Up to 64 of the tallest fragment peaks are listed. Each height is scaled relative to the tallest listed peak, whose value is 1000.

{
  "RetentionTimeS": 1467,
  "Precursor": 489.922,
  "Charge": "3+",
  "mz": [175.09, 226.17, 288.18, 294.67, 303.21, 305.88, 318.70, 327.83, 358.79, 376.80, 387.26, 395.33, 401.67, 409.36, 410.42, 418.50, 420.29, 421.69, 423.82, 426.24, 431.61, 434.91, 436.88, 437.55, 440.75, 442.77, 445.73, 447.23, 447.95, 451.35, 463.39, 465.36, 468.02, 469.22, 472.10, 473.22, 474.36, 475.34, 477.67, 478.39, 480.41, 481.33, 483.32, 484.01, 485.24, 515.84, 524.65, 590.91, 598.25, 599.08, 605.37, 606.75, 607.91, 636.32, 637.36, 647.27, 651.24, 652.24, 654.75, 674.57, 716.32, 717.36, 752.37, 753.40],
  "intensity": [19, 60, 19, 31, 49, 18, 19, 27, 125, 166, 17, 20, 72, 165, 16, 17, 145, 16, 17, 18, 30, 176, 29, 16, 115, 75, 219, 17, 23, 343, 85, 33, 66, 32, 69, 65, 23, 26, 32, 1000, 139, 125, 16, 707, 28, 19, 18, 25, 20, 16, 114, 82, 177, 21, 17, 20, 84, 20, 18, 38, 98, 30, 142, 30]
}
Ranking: {"(+304.21)-DAPQTS(+79.97)PVLR": "99%"}
PTMs: a TMTpro tag on the N-terminus and phosphorylation on S6; Matched intensity: 24%; Protein match: RIKEN cDNA 2900026A02 gene (2900026A02Rik, A0A1B0GR85); Protein positions: 1127-1136; Order taken from the database: A2-P3, S6-V8, L9-R10
Ions assigned:
651.24,y5
752.37,y6
376.80,y6²⁺
440.75,y7²⁺
420.29,b1
716.32,b4
358.79,b4²⁺
409.36,b5²⁺
590.91,b8²⁺
327.83,y6-H3PO4²⁺
480.41,y8-H2O²⁺
652.24,y5 13C
717.36,b4 13C
753.40,y6 13C

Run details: In terms of species, the sample is from Mus musculus. Conditions of this sample: strain: Collaborative Cross strains (mixed in multiplex); material: kidney; treatment: fasted 6 hours; extract: Fe-NTA phosphopeptide enrichment; multiplexed samples: male and female mice of 58 Collaborative Cross strains plus pooled reference. For digestion, trypsin was used. Fragmentation mode: CID. MS2 resolution: low (0.5 m/z tolerance).